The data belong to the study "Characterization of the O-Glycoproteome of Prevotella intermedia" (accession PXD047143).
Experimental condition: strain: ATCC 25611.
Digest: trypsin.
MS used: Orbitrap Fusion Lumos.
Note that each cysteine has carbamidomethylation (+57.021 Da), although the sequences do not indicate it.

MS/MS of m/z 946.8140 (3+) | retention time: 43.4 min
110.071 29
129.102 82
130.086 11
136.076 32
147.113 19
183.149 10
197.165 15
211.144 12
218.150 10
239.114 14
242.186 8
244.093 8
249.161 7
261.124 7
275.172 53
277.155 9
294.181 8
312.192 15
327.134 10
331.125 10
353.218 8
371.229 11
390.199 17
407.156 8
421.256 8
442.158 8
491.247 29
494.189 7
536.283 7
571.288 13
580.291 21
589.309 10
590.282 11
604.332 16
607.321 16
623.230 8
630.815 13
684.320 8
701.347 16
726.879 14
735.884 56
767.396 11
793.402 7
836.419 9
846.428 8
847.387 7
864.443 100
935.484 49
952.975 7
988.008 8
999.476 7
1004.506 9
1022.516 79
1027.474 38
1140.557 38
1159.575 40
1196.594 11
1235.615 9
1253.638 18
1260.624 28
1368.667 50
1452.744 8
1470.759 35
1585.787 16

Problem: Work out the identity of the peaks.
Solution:
147.113 y1 +K
218.150 y2 +A
275.172 y3 +G
390.199 y4 +N(deam)
491.247 y5 +T
604.332 y6 +L
767.396 y7 +Y
864.443 y8 +P
935.484 y9 +A
1022.516 y10 +S
1159.575 y11 +H
580.291 y11^2+
1260.624 y12 +T
630.815 y12^2+
1470.759 y14 +PL
735.884 y14^2+
1585.787 y15 +D
793.402 y15^2+
242.186 b2 +KI
371.229 b3 +E
701.347 b6 +SNE
1027.474 b8 +YY
1140.557 b9 +L
1253.638 b10 +I
1368.667 b11 +D
129.102 y1-18
130.086 y1-17
1004.506 y10-18
571.288 y11-18^2+
1452.744 y14-18
726.879 y14-18^2+
353.218 b3-18
684.320 b6-17
847.387 b7-17
999.476 a8
183.149 internal-PL-28
211.144 internal-PL
239.114 internal-TH
244.093 internal-NE
249.161 internal-YL-28
261.124 internal-PY
277.155 internal-YL
294.181 internal-PLT-18
312.192 internal-PLT
327.134 internal-YY
331.125 internal-ESN
407.156 internal-NEY
494.189 internal-SNEY
536.283 internal-PLTHS
590.282 internal-PYLTN(deam)
607.321 internal-PLTHSA
110.071 imm. H
136.076 imm. Y

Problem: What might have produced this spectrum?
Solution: KIESNEYYLIDPLTHSAPYLTN(deam)GAK
Estimated probability: 99%

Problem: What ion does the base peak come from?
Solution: Peak at m/z 864.443, assigned y8: the last 8 residues (PYLTNGAK), charge 1+.

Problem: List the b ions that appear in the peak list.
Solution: b2, b3, b6, b8, b9, b10 and b11.

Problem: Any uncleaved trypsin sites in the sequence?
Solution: The chain stayed uncut after K1, which makes 1.